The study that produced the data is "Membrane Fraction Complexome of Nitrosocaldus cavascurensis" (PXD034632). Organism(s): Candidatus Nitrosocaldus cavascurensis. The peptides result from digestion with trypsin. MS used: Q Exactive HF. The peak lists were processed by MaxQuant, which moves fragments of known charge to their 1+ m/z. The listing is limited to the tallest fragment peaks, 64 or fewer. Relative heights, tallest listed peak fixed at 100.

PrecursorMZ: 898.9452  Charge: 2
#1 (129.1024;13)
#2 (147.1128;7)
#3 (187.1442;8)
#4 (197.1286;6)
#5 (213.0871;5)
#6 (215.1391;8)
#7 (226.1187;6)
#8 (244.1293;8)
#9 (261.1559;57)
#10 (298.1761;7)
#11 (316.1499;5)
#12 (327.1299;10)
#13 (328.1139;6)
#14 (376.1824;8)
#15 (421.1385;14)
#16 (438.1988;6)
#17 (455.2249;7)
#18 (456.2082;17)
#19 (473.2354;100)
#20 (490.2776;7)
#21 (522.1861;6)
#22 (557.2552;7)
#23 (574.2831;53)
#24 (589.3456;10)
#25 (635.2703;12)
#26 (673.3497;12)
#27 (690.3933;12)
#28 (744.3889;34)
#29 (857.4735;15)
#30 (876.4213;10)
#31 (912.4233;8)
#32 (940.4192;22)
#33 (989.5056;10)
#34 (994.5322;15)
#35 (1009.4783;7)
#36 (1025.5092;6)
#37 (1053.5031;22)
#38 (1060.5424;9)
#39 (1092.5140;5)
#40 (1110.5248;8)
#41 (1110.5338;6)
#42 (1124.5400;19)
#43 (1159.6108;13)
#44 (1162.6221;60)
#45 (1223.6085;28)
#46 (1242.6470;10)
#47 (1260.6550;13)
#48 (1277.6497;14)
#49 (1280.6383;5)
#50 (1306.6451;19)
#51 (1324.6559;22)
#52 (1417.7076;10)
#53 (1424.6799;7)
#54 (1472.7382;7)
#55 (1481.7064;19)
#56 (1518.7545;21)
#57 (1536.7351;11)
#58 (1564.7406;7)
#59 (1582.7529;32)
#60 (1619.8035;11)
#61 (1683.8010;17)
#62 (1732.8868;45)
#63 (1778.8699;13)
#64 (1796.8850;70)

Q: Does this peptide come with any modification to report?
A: Yes, it is modified: oxidation on M5.

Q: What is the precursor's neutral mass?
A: A neutral mass of 1795.876 Da follows from (m/z − 1.00728) × 2.

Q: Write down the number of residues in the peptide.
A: A total of 17 residues.

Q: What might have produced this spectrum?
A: ITTGM[+15.9949]DPAHIAVTPDNK
Confidence in the match: confident

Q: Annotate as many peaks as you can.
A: 147.1128 is y1 | 261.1559 is y2 | 376.1824 is y3 | 473.2354 is y4 | 574.2831 is y5 | 673.3497 is y6 | 744.3889 is y7 | 857.4735 is y8 | 994.5322 is y9 | 1162.6221 is y11 | 1277.6497 is y12 | 1424.6799 is y13 | 1481.7064 is y14 | 1582.7529 is y15 | 1683.8010 is y16 | 215.1391 is b2 | 635.2703 is b6 | 940.4192 is b9 | 1053.5031 is b10 | 1124.5400 is b11 | 1223.6085 is b12 | 1324.6559 is b13 | 1536.7351 is b15 | 129.1024 is y1-H2O | 244.1293 is y2-NH3 | 455.2249 is y4-H2O | 456.2082 is y4-NH3 | 557.2552 is y5-NH3 | 1417.7076 is y14-CH4SO | 1518.7545 is y15-CH4SO | 1564.7406 is y15-H2O | 1619.8035 is y16-CH4SO | 197.1286 is b2-H2O | 298.1761 is b3-H2O | 876.4213 is b9-CH4SO | 989.5056 is b10-CH4SO | 1060.5424 is b11-CH4SO | 1159.6108 is b12-CH4SO | 1260.6550 is b13-CH4SO | 1306.6451 is b13-H2O | 1472.7382 is b15-CH4SO | 187.1442 is a2 | 912.4233 is a9 | 1025.5092 is a10 | 1796.8850 is precursor | 213.0871 is int. DP | 327.1299 is int. PDN | 421.1385 is int. TGM[+15.9949]D | 490.2776 is int. PAHIA | 589.3456 is int. PAHIAV

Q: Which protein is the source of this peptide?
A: YNCE-like beta-propeller domain-containing protein (NCAV_0415, A0A2K5APS5), residues 399 to 415.

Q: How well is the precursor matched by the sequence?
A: Using the theoretical m/z of 898.9460, one obtains an error of -0.9 ppm.

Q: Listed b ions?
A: b2, b6, b9, b10, b11, b12, b13 and b15.